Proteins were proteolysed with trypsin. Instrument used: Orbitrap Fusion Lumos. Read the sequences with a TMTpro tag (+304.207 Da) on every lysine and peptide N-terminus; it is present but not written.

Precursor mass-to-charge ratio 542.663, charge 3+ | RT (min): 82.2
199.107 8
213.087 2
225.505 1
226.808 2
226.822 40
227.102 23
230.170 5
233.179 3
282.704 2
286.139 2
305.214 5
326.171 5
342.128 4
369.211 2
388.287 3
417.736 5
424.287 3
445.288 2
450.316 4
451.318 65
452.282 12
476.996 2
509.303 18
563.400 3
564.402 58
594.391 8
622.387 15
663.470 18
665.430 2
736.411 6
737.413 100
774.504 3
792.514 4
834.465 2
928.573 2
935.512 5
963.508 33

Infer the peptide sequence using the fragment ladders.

With a charge of 3+, the precursor at m/z 542.663 amounts to 1624.967 Da as a neutral molecule.

y ions read from the C-terminal end; the starting point is water plus a proton (19.018):
y1 451.318: +432.300 = K(+304.21)
y2 564.402: +113.084 = L/I
y3 663.470: +99.068 = V
y4 792.514: +129.044 = E
Step from the last y ion to MH+: 833.46 = an unread stretch

b series, N-terminal residue first, counted from a proton (1.007):
b1 452.282: +451.275 = F with the terminal +304.21
b2 509.303: +57.021 = G
b3 622.387: +113.084 = L/I
b4 737.413: +115.026 = D
b5 834.465: +97.052 = P
b6 963.508: +129.043 = E
Difference between MH+ less water and the last b ion: 644.46 = an unread stretch

The match is the peptide FGLDPEVLK. Its calculated mass is 1624.969 Da. The ladders do not distinguish L from I.

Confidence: 99%
Fragment ions: 451.318 [y1 +K], 564.402 [y2 +L], 282.704 [y2^2+], 663.470 [y3 +V], 792.514 [y4 +E], 445.288 [y5^2+ +P], 452.282 [b1 +F], 509.303 [b2 +G], 622.387 [b3 +L], 737.413 [b4 +D], 834.465 [b5 +P], 963.508 [b6 +E], 774.504 [y4-H2O], 424.287 [a1], 594.391 [a3], 935.512 [a6], 199.107 [int. PE-CO], 213.087 [int. DP], 227.102 [int. PE], 286.139 [int. GLD], 326.171 [int. LDP], 342.128 [int. DPE], 305.214 [cleaved tag]